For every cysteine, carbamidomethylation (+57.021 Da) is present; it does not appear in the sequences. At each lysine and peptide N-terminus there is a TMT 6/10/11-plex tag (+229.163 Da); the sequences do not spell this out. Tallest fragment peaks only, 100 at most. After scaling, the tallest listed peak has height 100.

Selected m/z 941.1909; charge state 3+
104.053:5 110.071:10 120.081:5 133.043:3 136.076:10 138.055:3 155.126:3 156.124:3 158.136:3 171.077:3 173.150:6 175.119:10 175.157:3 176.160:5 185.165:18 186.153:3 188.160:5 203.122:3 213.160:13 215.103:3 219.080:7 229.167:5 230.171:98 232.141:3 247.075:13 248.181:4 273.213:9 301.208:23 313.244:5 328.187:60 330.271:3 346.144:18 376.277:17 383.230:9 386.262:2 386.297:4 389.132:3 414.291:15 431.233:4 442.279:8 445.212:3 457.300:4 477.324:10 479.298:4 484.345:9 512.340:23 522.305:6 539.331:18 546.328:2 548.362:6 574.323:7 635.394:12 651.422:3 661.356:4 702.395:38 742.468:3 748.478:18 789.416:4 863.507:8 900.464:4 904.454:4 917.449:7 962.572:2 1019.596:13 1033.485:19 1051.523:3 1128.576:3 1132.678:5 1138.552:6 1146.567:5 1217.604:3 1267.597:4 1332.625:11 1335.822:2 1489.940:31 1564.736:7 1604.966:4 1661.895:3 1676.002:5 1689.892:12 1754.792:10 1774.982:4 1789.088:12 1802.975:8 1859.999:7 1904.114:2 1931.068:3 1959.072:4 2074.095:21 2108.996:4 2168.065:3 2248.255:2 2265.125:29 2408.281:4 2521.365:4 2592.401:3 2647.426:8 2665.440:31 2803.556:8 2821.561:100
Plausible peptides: {"ALCSQEDIADKLGVDISATK": "almost certain"}
Formula: C113[13C]12H212N27[15N]3O40S
Error: -0.1 ppm
Bonds covered: 19 of 19
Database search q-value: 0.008
Protein: Phenylalanine--tRNA ligase beta subunit (FARSB, Q9NSD9)
Location: 416-435
Species: Homo sapiens
Neutral mass: 2820.551 Da
What each peak is: y1 at 376.277 | y2 at 477.324 | y3 at 548.362 | y4 at 635.394 | y5 at 748.478 | y6 at 863.507 | y7 at 962.572 | y8 at 1019.596 | y9 at 1132.678 | y10 at 1489.940 | y11 at 1604.966 | y12 at 1676.002 | y13 at 1789.088 | y14 at 1904.114 | y17 at 2248.255 | y18 at 2408.281 | y19 at 2521.365 | b1 at 301.208 | b2 at 414.291 | b3 at 574.323 | b4 at 661.356 | b5 at 789.416 | b7 at 1033.485 | b8 at 1146.567 | b9 at 1217.604 | b10 at 1332.625 | b11 at 1689.892 | b12 at 1802.975 | b13 at 1859.999 | b14 at 1959.072 | b15 at 2074.095 | a1 at 273.213 | a2 at 386.297 | a3 at 546.328 | a11 at 1661.895 | a12 at 1774.982 | a14 at 1931.068 | precursor at 2821.561 | internal VDI at 328.187 | imm C(cam) at 133.043 | intact tag at 230.171

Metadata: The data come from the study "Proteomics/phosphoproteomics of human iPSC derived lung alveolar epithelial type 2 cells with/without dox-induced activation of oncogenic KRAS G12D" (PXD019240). Source organism: Homo sapiens. Conditions of this sample: strain: iPSC line with NKX2-1 GFP and SFTPC tdTomato reporters; material: iPSC-derived alveolar epithelial type 2 cells; genotype: doxycycline-inducible KRAS G12D in AAVS1; extract: whole proteome; tmt mix: doxycycline vs vehicle. Digestion enzyme: trypsin. Acquisition was done on Q Exactive HF-X. Charge deconvolution was applied to those fragments whose charge was readable.